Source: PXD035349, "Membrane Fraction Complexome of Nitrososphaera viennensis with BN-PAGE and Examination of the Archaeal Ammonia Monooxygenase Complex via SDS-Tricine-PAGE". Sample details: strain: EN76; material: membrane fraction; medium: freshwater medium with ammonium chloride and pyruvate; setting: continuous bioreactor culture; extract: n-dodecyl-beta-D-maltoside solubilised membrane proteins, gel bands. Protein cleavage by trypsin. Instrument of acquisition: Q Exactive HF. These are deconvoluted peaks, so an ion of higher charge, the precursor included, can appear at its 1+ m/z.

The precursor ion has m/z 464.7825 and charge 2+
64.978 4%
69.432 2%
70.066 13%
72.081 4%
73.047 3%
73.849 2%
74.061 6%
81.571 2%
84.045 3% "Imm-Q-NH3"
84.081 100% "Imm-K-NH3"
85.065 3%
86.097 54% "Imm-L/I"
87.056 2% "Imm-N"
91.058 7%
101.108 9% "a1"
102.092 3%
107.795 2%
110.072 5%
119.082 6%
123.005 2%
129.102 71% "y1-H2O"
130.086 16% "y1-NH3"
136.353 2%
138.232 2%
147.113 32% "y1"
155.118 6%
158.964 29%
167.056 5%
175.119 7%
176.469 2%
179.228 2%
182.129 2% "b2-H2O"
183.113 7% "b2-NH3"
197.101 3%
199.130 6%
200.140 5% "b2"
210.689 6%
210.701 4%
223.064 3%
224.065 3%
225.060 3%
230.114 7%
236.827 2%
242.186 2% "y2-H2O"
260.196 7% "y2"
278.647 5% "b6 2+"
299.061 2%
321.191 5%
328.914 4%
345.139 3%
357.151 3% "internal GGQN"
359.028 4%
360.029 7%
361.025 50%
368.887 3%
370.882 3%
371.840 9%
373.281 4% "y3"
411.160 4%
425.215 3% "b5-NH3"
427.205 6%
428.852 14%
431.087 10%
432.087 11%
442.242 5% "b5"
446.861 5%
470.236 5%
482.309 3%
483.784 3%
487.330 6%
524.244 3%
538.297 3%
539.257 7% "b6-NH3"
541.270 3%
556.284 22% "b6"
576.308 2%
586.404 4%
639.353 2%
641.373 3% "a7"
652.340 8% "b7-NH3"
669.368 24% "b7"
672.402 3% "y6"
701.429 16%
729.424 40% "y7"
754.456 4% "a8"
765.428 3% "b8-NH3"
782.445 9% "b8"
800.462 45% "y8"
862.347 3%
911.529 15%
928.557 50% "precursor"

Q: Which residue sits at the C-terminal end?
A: Lysine (K)

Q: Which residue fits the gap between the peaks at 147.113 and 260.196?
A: Observed difference: 113.083. Matching residue: leucine or isoleucine (L/I). Residue mass: 113.084.

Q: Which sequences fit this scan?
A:
#1 KAGGQNLIK (0.99)

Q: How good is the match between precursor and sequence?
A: The m/z calculates to 464.7824, so the error is +0.3 ppm.

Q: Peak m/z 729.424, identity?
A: Identity of m/z 729.424: y7 - the last 7 residues (GGQNLIK), charge 1+.

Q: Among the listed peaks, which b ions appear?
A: b2, b5, b6, b7 and b8.

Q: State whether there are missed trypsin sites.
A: Yes, 1: after K1.